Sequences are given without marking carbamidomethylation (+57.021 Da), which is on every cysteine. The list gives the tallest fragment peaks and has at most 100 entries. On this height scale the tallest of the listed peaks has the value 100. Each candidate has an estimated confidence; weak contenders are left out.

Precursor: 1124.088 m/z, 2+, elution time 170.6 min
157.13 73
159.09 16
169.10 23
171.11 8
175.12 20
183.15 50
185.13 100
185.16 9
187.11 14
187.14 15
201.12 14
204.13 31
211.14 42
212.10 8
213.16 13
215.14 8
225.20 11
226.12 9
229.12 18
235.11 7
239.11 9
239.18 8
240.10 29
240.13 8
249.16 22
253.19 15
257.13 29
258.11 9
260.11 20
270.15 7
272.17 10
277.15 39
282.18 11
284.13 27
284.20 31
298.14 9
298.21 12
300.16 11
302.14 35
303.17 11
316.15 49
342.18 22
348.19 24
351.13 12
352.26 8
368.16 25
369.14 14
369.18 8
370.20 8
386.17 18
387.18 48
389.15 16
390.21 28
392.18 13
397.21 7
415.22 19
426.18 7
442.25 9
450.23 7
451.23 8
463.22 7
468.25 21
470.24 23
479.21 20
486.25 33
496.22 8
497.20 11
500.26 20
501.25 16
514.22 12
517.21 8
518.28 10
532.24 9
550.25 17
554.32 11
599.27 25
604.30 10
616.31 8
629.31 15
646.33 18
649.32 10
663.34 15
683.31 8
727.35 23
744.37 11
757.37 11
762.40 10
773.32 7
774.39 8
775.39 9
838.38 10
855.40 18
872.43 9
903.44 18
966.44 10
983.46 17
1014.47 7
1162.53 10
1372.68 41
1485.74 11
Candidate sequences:
1) AIVSDLYLPIMQEQQQWGK (99%)
Intensity explained: 49%; Order not fixed by the main ion series: A1-I2, S4-D5, L6-Y7, P9-I10, M11-Q12, G18-K19
Annotation:
ion	m/z
a(2)	157.13
imm(W)	159.09
b(2)	185.13
y(2)-NH3	187.11
y(2)	204.13
internal VSD-H2O	284.13
b(3)	284.20
internal SDL-H2O	298.14
internal VSD	302.14
internal SDL	316.15
internal PIM	342.18
internal QEQ-H2O	368.16
internal QEQ	386.17
internal MQE	389.15
y(3)	390.21
internal DLY	392.18
internal IVSD	415.22
b(5)-H2O	468.25
internal PIMQ	470.24
internal SDLY	479.21
b(5)	486.25
y(4)-H2O	500.26
y(4)-NH3	501.25
internal QEQQ	514.22
internal MQEQ	517.21
y(4)	518.28
y(5)-NH3	629.31
y(5)	646.33
internal PIMQEQ	727.35
y(6)-NH3	757.37
b(7)	762.40
y(6)	774.39
y(7)	903.44
y(8)-NH3	1014.47
y(9)	1162.53
y(11)	1372.68
y(12)	1485.74

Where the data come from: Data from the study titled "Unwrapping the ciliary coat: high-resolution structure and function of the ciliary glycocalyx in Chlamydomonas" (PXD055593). Species: Chlamydomonas reinhardtii. The study characterises the ciliary glycocalyx of Chlamydomonas reinhardtii, whose main component is the mucin-like glycoprotein FMG1B, using cryo-EM, cryo-ET and proteomics, and compares wild type with fmg1b and fmg1a-fmg1b mutants. The runs deposited here are in-source CID LC-MS/MS analyses of isolated cilia from the wild-type strain, used to identify N-glycosites of FMG1B. Experimental condition: strain: M32; genotype: wild type; material: isolated cilia. Digestion enzyme: trypsin. Recorded with HCD fragmentation (instrument: Q Exactive HF).